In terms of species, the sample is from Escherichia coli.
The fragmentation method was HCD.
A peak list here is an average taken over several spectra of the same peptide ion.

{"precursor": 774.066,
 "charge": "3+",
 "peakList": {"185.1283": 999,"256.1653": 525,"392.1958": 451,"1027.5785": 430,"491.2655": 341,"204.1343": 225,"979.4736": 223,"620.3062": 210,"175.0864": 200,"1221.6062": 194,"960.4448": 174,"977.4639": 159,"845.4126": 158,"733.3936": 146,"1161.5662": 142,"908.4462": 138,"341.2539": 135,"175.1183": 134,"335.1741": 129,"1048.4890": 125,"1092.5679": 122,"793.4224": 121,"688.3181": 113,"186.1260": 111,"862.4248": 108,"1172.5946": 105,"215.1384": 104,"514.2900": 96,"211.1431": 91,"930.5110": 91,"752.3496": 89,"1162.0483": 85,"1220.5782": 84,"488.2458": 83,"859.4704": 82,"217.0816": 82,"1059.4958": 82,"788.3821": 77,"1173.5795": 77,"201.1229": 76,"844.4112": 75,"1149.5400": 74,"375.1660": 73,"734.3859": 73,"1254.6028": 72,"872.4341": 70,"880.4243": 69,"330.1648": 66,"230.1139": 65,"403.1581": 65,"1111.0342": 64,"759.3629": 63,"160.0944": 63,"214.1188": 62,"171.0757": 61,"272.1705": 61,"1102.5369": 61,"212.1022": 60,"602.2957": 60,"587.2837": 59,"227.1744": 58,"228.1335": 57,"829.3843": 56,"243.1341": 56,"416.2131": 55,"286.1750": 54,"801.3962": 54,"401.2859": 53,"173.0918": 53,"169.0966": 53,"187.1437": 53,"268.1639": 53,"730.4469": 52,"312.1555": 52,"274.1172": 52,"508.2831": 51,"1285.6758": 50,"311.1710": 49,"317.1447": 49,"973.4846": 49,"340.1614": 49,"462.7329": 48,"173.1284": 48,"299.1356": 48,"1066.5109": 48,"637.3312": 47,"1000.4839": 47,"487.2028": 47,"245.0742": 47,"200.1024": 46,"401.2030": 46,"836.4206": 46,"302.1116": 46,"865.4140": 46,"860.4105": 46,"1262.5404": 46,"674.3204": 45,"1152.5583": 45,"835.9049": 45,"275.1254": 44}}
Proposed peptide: STQVYGQDVWL[Oxidation]PAETLDLIR - 90%
Mods: oxidation on L11 | Formula: C104H162N26O34 | Monoisotopic mass: 2319.1747 Da | Intensity explained: 12%
Peak assignments: 171.08 is b2-H2O, 175.12 is y1, 299.14 is b3-H2O, 317.14 is b3, 401.29 is y3, 416.21 is b4, 514.29 is y9++, 730.45 is y6, 930.51 is y8, 960.44 is b9-H2O, 1027.58 is y9